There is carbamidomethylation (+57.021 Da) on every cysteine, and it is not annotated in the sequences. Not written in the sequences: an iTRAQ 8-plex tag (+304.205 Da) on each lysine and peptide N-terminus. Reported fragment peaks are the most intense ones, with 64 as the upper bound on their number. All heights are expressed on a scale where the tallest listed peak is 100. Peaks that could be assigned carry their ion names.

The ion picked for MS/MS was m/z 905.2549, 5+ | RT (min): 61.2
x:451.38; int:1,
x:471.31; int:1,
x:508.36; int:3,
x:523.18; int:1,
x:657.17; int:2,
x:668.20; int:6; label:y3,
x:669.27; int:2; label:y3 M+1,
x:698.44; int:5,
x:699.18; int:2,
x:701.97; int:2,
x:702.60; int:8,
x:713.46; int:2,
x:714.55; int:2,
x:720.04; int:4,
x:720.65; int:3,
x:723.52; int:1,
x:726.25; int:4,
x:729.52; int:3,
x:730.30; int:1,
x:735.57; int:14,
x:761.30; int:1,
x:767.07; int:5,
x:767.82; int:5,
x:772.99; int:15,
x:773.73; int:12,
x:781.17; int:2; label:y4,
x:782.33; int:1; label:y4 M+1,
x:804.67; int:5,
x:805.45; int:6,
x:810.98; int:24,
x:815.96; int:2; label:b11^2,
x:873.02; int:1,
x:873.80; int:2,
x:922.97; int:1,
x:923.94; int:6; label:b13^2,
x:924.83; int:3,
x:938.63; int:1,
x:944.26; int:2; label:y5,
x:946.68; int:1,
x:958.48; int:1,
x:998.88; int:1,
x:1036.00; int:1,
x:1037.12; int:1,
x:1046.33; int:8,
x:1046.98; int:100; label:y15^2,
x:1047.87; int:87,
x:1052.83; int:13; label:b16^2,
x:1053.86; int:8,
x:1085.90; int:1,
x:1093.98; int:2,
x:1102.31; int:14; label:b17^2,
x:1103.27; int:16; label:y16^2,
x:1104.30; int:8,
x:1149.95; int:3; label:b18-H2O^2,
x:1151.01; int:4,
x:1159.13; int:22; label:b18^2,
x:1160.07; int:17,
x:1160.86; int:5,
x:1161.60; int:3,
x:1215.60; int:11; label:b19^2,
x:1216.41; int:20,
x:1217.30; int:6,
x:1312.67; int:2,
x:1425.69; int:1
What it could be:
#1 NM[Oxidation]QEPIALHEM[Oxidation]DTSNGVLLPFYDPDTSIIYLCGK (strong)
Modified residues: oxidation on M2 and oxidation on M11
Molecular formula: C186[13C]14H313N47[15N]2O63S3
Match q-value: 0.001
Source protein: Coronin (Coro1c, A6J220)
Protein positions: 252-285

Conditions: In terms of species, the sample is from Rattus rattus. The sample: material: INS-1E insulinoma cells; strain: INS-1E. Digested with trypsin. Fragment spectra were generated by CID and measured on LTQ Orbitrap Velos. Fragments were measured at unit resolution, so match them within 0.5 m/z.